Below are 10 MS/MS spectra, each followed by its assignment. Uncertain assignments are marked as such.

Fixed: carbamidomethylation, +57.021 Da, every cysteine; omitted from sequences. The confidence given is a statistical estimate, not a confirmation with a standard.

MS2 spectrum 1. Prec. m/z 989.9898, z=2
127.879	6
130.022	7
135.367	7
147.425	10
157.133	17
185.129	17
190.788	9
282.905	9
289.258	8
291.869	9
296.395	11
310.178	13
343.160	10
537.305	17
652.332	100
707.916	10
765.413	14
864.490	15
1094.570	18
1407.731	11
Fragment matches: none
Peptide matches: no confident match

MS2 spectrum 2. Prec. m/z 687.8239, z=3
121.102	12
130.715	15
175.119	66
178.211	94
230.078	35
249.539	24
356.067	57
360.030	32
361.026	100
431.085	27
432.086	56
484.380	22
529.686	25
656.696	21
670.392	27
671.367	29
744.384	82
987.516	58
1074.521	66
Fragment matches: none
Peptide matches: unassigned

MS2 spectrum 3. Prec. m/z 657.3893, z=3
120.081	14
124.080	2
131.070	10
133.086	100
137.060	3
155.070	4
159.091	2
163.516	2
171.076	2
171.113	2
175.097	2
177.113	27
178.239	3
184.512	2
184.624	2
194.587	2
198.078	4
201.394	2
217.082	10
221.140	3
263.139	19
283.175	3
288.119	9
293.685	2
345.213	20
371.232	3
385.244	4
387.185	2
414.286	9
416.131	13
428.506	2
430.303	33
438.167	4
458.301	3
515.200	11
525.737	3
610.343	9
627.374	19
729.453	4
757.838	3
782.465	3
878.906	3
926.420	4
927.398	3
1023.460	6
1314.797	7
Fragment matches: none
Peptide matches: no reliable match

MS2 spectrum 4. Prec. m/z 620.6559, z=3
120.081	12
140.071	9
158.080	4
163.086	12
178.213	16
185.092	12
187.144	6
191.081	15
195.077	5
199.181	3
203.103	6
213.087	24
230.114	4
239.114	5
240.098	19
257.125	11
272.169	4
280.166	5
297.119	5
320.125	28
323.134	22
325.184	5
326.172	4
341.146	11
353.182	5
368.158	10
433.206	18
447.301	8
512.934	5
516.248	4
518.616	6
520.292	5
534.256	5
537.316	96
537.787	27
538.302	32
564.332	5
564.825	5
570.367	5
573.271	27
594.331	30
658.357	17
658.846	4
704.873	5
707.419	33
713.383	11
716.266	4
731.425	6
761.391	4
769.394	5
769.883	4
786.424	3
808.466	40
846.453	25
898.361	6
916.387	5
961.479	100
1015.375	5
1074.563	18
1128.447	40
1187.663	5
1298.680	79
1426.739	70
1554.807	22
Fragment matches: none
Peptide matches: unknown

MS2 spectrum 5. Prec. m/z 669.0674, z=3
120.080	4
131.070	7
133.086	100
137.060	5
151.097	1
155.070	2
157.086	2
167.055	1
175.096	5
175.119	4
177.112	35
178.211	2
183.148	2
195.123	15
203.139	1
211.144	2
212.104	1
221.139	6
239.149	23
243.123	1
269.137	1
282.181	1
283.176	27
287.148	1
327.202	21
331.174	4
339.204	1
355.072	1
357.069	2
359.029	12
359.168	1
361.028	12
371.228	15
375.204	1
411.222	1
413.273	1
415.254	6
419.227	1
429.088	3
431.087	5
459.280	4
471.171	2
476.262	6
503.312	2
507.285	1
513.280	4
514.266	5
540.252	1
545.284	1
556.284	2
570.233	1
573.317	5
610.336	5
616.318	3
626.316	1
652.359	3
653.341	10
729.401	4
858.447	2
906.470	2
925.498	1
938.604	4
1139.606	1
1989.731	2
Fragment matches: none
Peptide matches: no reliable match

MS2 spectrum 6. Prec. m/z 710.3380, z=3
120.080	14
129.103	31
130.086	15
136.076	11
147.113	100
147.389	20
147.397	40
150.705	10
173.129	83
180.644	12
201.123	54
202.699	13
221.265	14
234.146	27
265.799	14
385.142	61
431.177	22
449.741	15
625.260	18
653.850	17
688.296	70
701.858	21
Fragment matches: none
Peptide matches: no reliable match

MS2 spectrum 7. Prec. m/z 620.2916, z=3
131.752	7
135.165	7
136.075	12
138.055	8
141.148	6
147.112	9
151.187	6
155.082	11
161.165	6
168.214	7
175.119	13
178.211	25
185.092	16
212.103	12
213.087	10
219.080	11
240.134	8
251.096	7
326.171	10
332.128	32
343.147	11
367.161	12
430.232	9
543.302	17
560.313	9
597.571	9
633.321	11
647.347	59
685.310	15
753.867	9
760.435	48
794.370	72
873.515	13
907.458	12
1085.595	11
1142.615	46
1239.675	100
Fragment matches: none
Peptide matches: no confident match

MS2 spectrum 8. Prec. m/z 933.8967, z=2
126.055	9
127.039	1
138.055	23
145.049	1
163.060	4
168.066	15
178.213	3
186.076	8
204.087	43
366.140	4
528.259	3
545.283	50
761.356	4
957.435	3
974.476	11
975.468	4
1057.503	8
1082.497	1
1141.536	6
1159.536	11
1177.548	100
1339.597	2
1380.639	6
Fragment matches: none
Peptide matches: unassigned

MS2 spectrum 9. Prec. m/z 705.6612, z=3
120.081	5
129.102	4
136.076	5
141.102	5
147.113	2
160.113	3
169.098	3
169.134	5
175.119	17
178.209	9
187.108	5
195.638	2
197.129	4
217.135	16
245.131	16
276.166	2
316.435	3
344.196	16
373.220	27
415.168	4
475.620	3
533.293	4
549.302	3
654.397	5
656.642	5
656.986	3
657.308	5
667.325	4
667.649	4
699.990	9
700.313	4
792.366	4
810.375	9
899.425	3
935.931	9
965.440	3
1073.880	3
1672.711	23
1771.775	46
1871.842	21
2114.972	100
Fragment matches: none
Peptide matches: no reliable match

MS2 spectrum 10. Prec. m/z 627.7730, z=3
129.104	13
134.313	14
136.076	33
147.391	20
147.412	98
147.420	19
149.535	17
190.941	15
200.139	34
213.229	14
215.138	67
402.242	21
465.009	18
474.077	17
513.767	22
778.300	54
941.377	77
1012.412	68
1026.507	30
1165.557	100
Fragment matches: none
Peptide matches: unknown

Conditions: Species in the dataset: Spodoptera frugiperda and Trichoplusia ni. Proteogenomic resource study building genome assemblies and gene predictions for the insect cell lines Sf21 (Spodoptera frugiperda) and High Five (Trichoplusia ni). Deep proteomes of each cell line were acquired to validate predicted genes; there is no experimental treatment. The protease used was trypsin. Charge deconvolution was applied to those fragments whose charge was readable.